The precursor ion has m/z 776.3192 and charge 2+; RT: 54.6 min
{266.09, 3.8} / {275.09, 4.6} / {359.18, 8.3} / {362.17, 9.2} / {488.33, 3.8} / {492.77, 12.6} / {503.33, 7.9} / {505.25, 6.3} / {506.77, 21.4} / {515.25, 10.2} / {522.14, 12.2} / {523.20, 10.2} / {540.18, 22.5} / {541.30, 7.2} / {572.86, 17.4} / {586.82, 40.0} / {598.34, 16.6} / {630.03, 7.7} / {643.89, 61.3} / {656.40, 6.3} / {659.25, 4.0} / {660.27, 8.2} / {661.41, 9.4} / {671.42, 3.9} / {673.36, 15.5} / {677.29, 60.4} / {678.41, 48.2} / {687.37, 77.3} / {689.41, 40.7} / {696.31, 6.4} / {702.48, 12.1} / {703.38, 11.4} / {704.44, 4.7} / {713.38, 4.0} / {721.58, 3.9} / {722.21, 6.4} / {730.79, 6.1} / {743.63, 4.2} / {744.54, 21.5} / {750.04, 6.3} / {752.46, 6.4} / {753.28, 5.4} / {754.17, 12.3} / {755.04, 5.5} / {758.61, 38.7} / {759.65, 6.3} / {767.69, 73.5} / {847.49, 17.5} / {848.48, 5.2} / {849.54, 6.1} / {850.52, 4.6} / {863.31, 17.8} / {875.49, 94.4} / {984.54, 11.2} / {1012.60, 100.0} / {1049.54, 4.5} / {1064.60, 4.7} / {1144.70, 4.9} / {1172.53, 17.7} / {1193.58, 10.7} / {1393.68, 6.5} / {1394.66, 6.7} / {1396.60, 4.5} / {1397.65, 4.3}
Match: (+229.16)-EGSWWHC(+57.02)NSC(+57.02) - 99%
PTMs: a TMT 6/10/11-plex tag on the N-terminus, carbamidomethylation on C7 and carbamidomethylation on C10; Elemental formula: C63[13C]4H91N18[15N]O20S2; Monoisotopic mass: 1550.6234 Da; Mass error: +0.3 ppm; Intensity explained: 67%; Bonds covered: 8 of 9; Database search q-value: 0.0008; Protein: E3 SUMO-protein ligase RanBP2 (RANBP2, P49792); Stretches of unproven order: G2-S3
Peaks accounted for: 266.09 (y2) | 359.18 (b1) | 362.17 (y3-H2O) | 503.33 (b3) | 506.77 (b6++) | 522.14 (y4-H2O) | 540.18 (y4) | 541.30 (y4 isotope) | 586.82 (b7++) | 643.89 (b8++) | 659.25 (y5-H2O) | 660.27 (y5-NH3) | 661.41 (a4) | 671.42 (b4-H2O) | 677.29 (y5) | 687.37 (b9++) | 689.41 (b4) | 767.69 (precursor-H2O++) | 847.49 (a5) | 863.31 (y6) | 875.49 (b5) | 984.54 (a6) | 1012.60 (b6) | 1049.54 (y7) | 1172.53 (b7) | 1193.58 (y9)

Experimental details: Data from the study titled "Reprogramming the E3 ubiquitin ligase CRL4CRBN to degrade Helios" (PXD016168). Sample source (organism): Homo sapiens. Sample details: run type: fraction series; strain: Jurkat; material: cells; health: T-cell acute lymphoblastic leukemia cell line; time: 4 hours; tmt channels: vehicle (DMSO) x3, ALV1 1 µM, ALV2 1 µM; fraction: 23. Enzyme used for proteolysis: trypsin. MS instrument: Orbitrap Fusion Lumos | fragmentation: CID. The fragment scans are low resolution (about ±0.5 m/z).